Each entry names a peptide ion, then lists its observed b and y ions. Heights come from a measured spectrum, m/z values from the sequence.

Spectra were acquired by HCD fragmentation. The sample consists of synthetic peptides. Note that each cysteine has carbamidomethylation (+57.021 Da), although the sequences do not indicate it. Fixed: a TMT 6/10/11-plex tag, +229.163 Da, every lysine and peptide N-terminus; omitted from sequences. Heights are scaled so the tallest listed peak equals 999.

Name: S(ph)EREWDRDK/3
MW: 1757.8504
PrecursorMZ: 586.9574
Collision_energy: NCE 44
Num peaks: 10
324.206 460 y3++
376.276 999 y1
381.719 40 y4++
474.759 250 y5++
491.303 360 y2
539.280 150 y6++
617.331 70 y7++
634.785 110 b7++
647.404 140 y3
1077.553 50 y6

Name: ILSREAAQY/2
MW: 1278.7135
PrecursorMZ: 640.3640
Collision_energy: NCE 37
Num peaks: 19
182.081 242 y1
310.140 106 y2
343.254 500 b1
350.239 166 b4++
381.177 30 y3
414.761 227 b5++
450.279 182 b6++
456.338 394 b2
469.241 76 y8++
485.798 257 b7++
543.370 242 b3
549.827 620 b8++
737.358 61 y6
824.390 333 y7
828.514 61 b5
899.551 91 b6
937.474 999 y8
970.588 242 b7
1098.647 45 b8

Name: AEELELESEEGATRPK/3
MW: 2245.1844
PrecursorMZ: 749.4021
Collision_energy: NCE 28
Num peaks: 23
301.207 200 b1
315.218 30 y3++
365.742 30 y4++
376.276 120 y1
429.772 999 y6++
473.328 619 y2
494.293 609 y7++
559.292 280 b3
602.330 490 y9++
666.852 110 y10++
672.377 160 b4
723.393 310 y11++
787.915 110 y12++
801.419 380 b5
844.457 110 y13++
858.536 80 y6
887.439 110 b14++
908.978 70 y14++
914.503 130 b6
1043.546 180 b7
1203.653 40 y9
1259.620 70 b9
1388.663 60 b10

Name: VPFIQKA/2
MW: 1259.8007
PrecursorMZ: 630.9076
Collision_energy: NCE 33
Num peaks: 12
329.239 999 b1
426.291 20 b2
447.313 60 y2
466.792 140 y6++
573.360 20 b3
575.371 100 y3
586.384 70 b6++
686.444 40 b4
688.456 70 y4
814.502 20 b5
835.524 30 y5
932.577 869 y6